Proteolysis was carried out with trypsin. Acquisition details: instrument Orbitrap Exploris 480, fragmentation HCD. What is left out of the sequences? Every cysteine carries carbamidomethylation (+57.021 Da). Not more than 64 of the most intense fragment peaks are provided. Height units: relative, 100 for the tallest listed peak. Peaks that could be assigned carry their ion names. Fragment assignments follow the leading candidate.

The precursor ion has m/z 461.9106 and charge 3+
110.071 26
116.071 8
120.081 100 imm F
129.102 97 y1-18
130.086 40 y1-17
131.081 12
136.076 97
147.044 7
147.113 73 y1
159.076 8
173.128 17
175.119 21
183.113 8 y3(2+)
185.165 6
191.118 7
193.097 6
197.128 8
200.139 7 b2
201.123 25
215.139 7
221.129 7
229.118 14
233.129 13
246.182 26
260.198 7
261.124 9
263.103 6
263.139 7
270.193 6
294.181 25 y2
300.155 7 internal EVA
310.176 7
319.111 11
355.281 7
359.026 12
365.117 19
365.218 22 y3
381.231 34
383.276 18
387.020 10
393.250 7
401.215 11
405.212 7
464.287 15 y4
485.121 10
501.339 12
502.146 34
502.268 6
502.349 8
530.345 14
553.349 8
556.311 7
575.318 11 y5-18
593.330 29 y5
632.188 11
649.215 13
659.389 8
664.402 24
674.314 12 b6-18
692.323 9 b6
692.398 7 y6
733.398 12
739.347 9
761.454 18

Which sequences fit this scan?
{"AKFDETVEVAFK": "99%"}
Further peaks fit a co-eluting peptide: RLLFETFKEEGHLVK [z=4] - y2 246.18, b2 270.19, b3 383.28, b4 530.35, y5 553.35, b5 659.39